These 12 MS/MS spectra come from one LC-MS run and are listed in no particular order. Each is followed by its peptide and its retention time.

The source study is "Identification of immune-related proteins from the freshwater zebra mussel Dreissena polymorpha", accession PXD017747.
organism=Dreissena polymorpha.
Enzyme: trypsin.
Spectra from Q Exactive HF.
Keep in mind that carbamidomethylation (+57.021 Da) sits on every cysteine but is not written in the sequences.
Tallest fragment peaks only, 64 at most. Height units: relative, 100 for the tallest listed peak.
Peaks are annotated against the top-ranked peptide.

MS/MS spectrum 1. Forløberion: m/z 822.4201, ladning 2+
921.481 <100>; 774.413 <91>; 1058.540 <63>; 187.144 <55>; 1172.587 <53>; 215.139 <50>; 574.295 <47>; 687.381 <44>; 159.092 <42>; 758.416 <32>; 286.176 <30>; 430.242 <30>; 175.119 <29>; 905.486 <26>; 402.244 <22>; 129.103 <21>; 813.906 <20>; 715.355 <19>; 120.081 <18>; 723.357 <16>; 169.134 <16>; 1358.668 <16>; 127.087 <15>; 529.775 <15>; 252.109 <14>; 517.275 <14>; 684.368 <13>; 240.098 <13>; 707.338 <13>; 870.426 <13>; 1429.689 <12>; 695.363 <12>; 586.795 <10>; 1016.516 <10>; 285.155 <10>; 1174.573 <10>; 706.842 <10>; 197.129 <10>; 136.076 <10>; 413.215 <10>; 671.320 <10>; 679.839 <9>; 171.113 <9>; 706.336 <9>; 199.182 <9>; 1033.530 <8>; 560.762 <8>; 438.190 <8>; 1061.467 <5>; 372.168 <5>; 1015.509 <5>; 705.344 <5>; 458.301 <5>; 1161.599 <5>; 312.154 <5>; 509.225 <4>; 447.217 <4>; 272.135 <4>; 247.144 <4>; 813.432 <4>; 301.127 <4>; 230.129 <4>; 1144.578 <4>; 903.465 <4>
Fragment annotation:
mz,ion
175.119,y1 +R
430.242,y4 +PAS
517.275,y5 +S
574.295,y6 +G
687.381,y7 +L
774.413,y8 +S
921.481,y9 +F
1058.540,y10 +H
529.775,y10 2+
1172.587,y11 +N
586.795,y11 2+
1358.668,y12 +W
679.839,y12 2+
1429.689,y13 +A
715.355,y13 2+
215.139,b2 +TL
286.176,b3 +A
723.357,b6 +WNH
870.426,b7 +F
413.215,y4-NH3
903.465,y9-H2O
671.320,y12-NH3 2+
706.842,y13-NH3 2+
197.129,b2-H2O
705.344,b6-H2O
706.336,b6-NH3
187.144,a2
695.363,a6
813.906,p-NH3 2+
171.113,int. LG
252.109,int. NH
301.127,int. WN
372.168,int. AWN
438.190,int. WNH
509.225,int. AWNH
120.081,immonium F
159.092,immonium W
707.338,y13-NH3 2+ isotope
Plausible peptides: {"TLAWNHFSLGSPASR": 0.99}
RT (min): 59.7

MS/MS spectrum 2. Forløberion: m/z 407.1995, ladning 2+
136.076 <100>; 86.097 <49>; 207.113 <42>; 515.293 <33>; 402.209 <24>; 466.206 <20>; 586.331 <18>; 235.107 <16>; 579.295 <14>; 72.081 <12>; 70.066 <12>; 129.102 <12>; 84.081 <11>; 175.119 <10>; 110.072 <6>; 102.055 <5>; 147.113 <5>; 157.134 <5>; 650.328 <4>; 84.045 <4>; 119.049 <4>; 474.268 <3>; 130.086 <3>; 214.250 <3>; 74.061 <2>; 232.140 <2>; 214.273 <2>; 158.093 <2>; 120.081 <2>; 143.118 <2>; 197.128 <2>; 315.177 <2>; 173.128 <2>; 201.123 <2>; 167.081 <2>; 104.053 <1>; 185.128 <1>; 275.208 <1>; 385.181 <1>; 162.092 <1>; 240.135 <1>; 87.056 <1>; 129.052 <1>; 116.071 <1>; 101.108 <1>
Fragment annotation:
mz,ion
175.119,y1 +R
232.140,y2 +G
466.206,y4 +SM(ox)
579.295,y5 +I
650.328,y6 +A
235.107,b2 +YA
158.093,y1-NH3
315.177,y3-CH4SO
402.209,y4-CH4SO
515.293,y5-CH4SO
586.331,y6-CH4SO
207.113,a2
157.134,int. AI-CO
173.128,int. IS-CO
185.128,int. AI
201.123,int. IS
86.097,immonium L/I
104.053,immonium M
136.076,immonium Y
Plausible peptides: {"YAISM(ox)GR": 0.99}
RT (min): 23.0

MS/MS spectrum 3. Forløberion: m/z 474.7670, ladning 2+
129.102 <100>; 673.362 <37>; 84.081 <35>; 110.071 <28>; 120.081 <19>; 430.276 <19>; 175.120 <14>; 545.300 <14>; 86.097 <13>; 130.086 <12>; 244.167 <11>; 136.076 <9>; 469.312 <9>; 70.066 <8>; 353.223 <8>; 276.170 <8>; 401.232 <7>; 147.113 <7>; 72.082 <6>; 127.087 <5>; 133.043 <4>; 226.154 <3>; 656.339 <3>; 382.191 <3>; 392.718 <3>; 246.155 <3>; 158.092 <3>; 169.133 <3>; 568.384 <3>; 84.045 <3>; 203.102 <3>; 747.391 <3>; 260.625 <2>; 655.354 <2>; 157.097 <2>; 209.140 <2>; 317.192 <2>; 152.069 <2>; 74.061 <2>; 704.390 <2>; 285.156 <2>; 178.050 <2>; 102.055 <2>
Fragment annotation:
mz,ion
175.120,y1 +R
246.155,y2 +A
317.192,y3 +A
430.276,y4 +I
545.300,y5 +D
673.362,y6 +Q
401.232,y7 2+ +K
276.170,b2 +FK
158.092,y1-NH3
655.354,y6-H2O
656.339,y6-NH3
392.718,y7-NH3 2+
84.045,immonium Q-NH3
84.081,immonium K-NH3
86.097,immonium L/I
120.081,immonium F
Plausible peptides: {"FKQDIAAR": 0.99}
RT (min): 18.8

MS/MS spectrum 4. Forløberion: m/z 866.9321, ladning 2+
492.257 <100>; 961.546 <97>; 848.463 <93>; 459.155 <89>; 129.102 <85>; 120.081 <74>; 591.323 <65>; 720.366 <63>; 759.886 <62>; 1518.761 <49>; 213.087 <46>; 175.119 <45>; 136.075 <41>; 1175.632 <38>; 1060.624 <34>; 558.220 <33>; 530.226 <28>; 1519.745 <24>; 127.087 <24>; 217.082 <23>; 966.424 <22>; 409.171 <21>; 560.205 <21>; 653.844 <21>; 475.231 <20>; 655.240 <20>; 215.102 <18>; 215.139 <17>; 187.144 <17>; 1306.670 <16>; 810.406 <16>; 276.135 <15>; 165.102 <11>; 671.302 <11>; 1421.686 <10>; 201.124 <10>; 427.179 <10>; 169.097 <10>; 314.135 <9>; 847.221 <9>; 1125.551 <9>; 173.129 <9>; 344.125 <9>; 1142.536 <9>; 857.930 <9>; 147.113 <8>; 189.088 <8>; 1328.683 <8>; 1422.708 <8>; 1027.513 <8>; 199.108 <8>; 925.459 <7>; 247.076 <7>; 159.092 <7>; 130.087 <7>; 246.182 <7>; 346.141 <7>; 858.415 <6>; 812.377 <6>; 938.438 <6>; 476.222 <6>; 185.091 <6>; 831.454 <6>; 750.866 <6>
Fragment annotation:
mz,ion
175.119,y1 +R
492.257,y4 +PGY
591.323,y5 +V
720.366,y6 +E
848.463,y7 +K
961.546,y8 +I
1060.624,y9 +V
1175.632,y10 +D
1306.670,y11 +M
653.844,y11 2+
1518.761,y13 +PD
759.886,y13 2+
810.406,y14 2+ +T
215.102,b2 +(ac)-AT
427.179,b4 +PD
558.220,b5 +M
1142.536,b10
475.231,y4-NH3
409.171,b4-H2O
655.240,b6-H2O
530.226,a5
857.930,p-H2O 2+
858.415,p-NH3 2+
185.091,int. PD-CO
199.108,int. TP
213.087,int. PD
247.076,int. DM
314.135,int. TPD
344.125,int. PDM
346.141,int. MDV
459.155,int. PDMD
671.302,int. PDMDVI
136.075,immonium Y
Plausible peptides: {"(ac)-ATPDMDVIKEVPGYR": 0.99}
RT (min): 72.4

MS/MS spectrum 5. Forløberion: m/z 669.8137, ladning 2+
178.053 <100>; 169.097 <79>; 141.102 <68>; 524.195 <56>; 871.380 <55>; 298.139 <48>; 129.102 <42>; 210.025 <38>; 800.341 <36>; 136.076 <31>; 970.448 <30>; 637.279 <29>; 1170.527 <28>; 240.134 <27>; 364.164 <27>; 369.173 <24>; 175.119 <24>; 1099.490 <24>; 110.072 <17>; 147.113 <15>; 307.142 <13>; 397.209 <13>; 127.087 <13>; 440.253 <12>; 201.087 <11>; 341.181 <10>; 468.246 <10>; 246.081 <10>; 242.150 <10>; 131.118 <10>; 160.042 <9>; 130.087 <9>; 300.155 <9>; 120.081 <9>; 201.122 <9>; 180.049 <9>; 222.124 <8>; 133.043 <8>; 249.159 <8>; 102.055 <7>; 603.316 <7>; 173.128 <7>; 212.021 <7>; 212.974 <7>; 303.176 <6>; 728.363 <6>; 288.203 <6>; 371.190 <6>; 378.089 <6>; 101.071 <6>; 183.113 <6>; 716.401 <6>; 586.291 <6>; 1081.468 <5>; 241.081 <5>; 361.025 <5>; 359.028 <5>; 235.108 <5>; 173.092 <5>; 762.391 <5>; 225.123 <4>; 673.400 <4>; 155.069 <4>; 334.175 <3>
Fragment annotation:
mz,ion
147.113,y1 +K
307.142,y2 +C
364.164,y3 +G
524.195,y4 +C
637.279,y5 +I
800.341,y6 +Y
871.380,y7 +A
970.448,y8 +V
1099.490,y9 +E
1170.527,y10 +A
169.097,b2 +AP
240.134,b3 +A
369.173,b4 +E
468.246,b5 +V
129.102,y1-H2O
130.087,y1-NH3
222.124,b3-H2O
141.102,a2
341.181,a4
440.253,a5
173.092,int. AE-CO
201.087,int. AE
235.108,int. AY
298.139,int. PAE
300.155,int. AEV
334.175,int. VAY
371.190,int. AEVA
378.089,int. CGC
397.209,int. PAEV
102.055,immonium E
133.043,immonium C(cam)
136.076,immonium Y
Plausible peptides: {"APAEVAYICGCK": 0.99}
RT (min): 44.6

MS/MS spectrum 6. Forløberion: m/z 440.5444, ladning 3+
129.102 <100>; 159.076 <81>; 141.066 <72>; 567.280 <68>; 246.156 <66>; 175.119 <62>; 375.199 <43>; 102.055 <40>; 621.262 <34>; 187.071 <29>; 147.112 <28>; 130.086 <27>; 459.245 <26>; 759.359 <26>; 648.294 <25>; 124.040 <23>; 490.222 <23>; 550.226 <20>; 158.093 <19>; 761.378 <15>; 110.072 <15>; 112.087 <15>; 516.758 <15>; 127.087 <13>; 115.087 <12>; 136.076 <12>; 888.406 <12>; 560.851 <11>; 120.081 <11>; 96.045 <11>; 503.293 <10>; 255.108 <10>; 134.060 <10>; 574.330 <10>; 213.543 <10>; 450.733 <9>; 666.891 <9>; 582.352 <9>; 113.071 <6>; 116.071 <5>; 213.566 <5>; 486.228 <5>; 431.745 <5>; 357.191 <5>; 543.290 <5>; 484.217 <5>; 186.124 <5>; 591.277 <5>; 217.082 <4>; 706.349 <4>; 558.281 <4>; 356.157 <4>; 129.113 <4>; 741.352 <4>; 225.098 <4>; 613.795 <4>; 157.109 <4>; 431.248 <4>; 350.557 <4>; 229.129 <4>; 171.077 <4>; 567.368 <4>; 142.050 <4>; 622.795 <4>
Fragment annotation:
mz,ion
175.119,y1 +R
246.156,y2 +A
375.199,y3 +E
490.222,y4 +D
591.277,y5 +T
648.294,y6 +G
761.378,y7 +L
459.245,y8 2+ +R
516.758,y9 2+ +D
567.280,y10 2+ +T
187.071,b2 +GE
157.109,y1-H2O
158.093,y1-NH3
229.129,y2-NH3
357.191,y3-H2O
450.733,y8-NH3 2+
558.281,y10-H2O 2+
622.795,y11-H2O 2+
159.076,a2
217.082,int. TD
102.055,immonium E
112.087,immonium R-NH3
129.113,immonium R
Plausible peptides: {"GETDRLGTDEAR": 0.99}
RT (min): 19.2

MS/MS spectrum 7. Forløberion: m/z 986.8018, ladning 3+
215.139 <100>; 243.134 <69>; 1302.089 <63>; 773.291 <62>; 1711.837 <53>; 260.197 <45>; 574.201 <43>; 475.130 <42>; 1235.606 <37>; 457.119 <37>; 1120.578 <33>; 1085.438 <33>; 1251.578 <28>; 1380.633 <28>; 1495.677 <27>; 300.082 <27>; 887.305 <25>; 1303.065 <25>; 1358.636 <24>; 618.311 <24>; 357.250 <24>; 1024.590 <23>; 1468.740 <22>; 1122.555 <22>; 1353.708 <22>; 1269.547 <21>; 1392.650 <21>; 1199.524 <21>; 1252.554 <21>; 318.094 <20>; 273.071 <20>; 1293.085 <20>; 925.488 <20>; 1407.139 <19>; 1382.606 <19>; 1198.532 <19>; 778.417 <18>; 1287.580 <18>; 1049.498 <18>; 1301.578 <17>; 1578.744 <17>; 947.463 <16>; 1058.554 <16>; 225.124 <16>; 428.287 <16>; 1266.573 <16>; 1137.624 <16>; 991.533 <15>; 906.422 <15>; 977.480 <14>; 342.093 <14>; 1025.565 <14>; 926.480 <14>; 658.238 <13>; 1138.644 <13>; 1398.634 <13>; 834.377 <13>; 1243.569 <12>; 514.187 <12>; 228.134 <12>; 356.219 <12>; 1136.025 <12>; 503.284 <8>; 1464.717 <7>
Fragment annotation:
mz,ion
260.197,y2 +IK
357.250,y3 +P
428.287,y4 +A
991.533,y8
1120.578,y9 +E
1235.606,y10 +D
618.311,y10 2+
1578.744,y13 +DEV
1049.498,y17 2+
1251.578,y21 2+
1302.089,y22 2+ +T
1358.636,y23 2+ +L
243.134,b2 +EL
356.219,b3 +L
1380.633,b12
1495.677,b13 +D
1301.578,b22 2+
225.124,b2-H2O
1293.085,b22-NH3 2+
215.139,a2
Plausible peptides: {"ELLTTMGDRFTDDEVDEMFREAPIK": 0.99}
RT (min): 77.8

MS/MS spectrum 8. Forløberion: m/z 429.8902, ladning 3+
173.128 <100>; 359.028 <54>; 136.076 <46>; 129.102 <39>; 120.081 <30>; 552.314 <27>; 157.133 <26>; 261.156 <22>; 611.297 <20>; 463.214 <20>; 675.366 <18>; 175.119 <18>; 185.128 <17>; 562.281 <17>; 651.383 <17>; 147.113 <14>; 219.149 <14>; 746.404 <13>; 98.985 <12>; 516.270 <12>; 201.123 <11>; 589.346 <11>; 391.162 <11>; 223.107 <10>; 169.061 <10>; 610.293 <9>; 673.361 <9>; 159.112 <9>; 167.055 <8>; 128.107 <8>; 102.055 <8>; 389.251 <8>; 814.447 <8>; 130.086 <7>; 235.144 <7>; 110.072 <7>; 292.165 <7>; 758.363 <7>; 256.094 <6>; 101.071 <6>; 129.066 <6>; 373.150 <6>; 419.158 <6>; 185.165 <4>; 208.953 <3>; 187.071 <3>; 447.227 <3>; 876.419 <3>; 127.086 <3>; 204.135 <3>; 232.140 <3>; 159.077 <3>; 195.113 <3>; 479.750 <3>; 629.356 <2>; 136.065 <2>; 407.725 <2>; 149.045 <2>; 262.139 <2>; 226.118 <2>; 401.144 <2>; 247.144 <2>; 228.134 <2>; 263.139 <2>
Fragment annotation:
mz,ion
147.113,y1 +K
204.135,y2 +G
261.156,y3 +G
389.251,y4 +K
552.314,y5 +Y
651.383,y6 +V
814.447,y7 +Y
407.725,y7 2+
479.750,y9 2+ +GS
201.123,b2 +SI
129.102,y1-H2O
130.086,y1-NH3
173.128,a2
102.055,immonium E
136.076,immonium Y
Plausible peptides: {"SIEGSYVYKGGK": 0.99}
RT (min): 28.4

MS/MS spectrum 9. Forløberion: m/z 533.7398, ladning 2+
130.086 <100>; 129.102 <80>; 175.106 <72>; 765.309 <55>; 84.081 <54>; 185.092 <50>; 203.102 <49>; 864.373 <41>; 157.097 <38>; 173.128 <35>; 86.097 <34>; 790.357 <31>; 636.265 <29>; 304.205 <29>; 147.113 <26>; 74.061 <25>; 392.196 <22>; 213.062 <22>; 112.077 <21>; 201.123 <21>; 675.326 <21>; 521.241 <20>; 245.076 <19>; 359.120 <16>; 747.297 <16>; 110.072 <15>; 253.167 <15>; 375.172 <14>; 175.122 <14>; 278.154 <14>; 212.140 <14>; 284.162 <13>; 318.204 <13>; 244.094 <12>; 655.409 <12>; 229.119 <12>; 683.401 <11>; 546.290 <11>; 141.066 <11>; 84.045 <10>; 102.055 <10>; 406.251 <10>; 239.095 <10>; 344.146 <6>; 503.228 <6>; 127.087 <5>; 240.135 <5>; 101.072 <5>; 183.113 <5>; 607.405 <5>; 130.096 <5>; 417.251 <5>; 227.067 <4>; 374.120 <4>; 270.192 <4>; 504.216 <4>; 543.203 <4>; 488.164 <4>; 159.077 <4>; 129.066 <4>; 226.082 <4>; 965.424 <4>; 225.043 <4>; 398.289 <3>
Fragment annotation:
mz,ion
147.113,y1 +K
278.154,y2 +M
392.196,y3 +N
521.241,y4 +E
636.265,y5 +D
765.309,y6 +E
864.373,y7 +V
965.424,y8 +T
203.102,b2 +TT
129.102,y1-H2O
130.086,y1-NH3
375.172,y3-NH3
503.228,y4-H2O
504.216,y4-NH3
747.297,y6-H2O
185.092,b2-H2O
284.162,b3-H2O
74.061,a1
175.106,a2
173.128,int. TV-CO
183.113,int. TV-H2O
201.123,int. TV
226.082,int. EN-H2O
227.067,int. ED-H2O
229.119,int. VE
244.094,int. EN
245.076,int. ED
344.146,int. VED
359.120,int. DEN
374.120,int. EDE
488.164,int. EDEN
84.045,immonium E-H2O
84.081,immonium K-NH3
102.055,immonium E
Plausible peptides: {"TTVEDENMK": 0.99}
RT (min): 19.0

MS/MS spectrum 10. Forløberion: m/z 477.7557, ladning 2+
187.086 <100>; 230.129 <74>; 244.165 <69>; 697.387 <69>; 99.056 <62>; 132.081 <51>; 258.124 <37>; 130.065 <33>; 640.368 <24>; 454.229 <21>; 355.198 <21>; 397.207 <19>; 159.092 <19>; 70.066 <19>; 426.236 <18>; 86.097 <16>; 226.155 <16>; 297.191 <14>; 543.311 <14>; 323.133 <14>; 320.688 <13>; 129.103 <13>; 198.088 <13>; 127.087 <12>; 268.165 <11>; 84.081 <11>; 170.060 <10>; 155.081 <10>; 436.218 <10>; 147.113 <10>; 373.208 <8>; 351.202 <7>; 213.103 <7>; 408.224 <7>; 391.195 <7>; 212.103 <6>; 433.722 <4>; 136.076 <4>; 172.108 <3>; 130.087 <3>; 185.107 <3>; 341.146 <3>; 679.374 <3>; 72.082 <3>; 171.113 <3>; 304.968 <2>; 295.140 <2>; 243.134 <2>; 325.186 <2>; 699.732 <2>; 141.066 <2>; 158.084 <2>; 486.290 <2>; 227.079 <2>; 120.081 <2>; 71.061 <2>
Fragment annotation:
mz,ion
147.113,y1 +K
244.165,y2 +P
373.208,y3 +E
486.290,y4 +L
543.311,y5 +G
640.368,y6 +P
320.688,y6 2+
697.387,y7 +G
258.124,b2 +AW
129.103,y1-H2O
130.087,y1-NH3
226.155,y2-H2O
355.198,y3-H2O
679.374,y7-H2O
433.722,y8-NH3 2+
230.129,a2
127.087,int. GP-CO
155.081,int. GP
171.113,int. GL
212.103,int. GPG
243.134,int. LE
268.165,int. PGL
325.186,int. GPGL
397.207,int. PGLE
70.066,immonium P
84.081,immonium K-NH3
86.097,immonium L/I
159.092,immonium W
Plausible peptides: {"AWGPGLEPK": 0.99}
RT (min): 44.5

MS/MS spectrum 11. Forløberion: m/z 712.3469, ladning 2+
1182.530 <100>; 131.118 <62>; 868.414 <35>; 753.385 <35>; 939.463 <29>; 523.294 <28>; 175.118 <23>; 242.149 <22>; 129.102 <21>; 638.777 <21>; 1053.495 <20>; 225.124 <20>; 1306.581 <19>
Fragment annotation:
mz,ion
175.118,y1 +R
523.294,y4 +YGK
753.385,y6 +TE
868.414,y7 +D
939.463,y8 +A
1053.495,y9 +N
1182.530,y10 +E
242.149,b2 +IQ
225.124,b2-NH3
Plausible peptides: {"IQENADTEYGKR": 0.99}
RT (min): 17.9

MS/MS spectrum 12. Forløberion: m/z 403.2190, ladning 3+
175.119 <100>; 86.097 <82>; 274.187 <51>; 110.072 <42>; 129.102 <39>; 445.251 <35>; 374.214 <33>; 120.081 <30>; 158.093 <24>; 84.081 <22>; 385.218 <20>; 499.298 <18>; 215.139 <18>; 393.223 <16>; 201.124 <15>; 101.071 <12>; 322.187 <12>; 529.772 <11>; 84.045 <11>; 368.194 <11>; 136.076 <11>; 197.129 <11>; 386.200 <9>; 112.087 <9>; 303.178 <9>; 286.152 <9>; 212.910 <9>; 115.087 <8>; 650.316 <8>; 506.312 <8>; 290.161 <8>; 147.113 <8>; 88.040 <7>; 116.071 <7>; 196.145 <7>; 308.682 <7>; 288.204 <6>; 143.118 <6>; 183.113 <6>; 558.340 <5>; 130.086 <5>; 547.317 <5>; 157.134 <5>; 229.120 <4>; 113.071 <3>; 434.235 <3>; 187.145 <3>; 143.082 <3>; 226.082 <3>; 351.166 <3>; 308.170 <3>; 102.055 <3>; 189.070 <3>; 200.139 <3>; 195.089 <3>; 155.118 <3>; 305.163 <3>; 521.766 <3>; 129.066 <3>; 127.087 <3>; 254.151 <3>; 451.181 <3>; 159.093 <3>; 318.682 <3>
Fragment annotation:
mz,ion
175.119,y1 +R
303.178,y2 +Q
374.214,y3 +A
445.251,y4 +A
558.340,y5 +L
200.139,b2 +AK
650.316,b6
158.093,y1-NH3
286.152,y2-NH3
183.113,b2-NH3
115.087,int. AA-CO
143.082,int. AA
201.124,int. DL-CO
229.120,int. DL
451.181,int. TSFD
84.045,immonium Q-NH3
84.081,immonium K-NH3
86.097,immonium L/I
88.040,immonium D
101.071,immonium Q
112.087,immonium R-NH3
120.081,immonium F
Plausible peptides: {"AKTSFDLAAQR": 0.98}
RT (min): 31.1